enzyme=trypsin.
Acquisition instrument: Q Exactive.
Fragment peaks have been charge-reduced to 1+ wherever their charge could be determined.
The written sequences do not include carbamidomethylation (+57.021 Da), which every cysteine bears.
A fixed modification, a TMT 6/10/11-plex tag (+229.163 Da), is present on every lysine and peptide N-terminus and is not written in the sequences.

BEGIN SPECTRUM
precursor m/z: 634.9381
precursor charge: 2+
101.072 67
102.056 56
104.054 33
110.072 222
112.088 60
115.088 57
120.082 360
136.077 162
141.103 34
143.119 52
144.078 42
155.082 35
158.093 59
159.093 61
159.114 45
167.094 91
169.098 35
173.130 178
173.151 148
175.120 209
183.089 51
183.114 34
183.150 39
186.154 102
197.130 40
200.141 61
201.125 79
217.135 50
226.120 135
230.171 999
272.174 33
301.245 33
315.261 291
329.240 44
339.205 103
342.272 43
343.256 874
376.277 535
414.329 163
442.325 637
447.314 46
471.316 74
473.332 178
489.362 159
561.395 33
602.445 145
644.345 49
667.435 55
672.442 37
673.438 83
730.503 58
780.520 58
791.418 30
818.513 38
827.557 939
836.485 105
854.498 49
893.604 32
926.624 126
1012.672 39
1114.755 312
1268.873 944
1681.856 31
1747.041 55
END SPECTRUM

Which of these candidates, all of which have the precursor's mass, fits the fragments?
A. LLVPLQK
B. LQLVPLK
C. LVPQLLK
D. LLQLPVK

Candidate C, LVPQLLK. b and y ions with a match: 4 for A, 7 for B, 11 for C and 4 for D.

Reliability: 99%
Peak identities: 101.072 is Imm-Q | 197.130 is internal VP | 226.120 is internal PQ | 230.171 is whole tag | 315.261 is a(1) | 339.205 is internal PQL | 343.256 is b(1) | 376.277 is y(1) | 414.329 is a(2) | 442.325 is b(2) | 489.362 is y(2) | 602.445 is y(3) | 667.435 is b(4) | 730.503 is y(4) | 780.520 is b(5) | 827.557 is y(5) | 893.604 is b(6) | 926.624 is y(6) | 1268.873 is precursor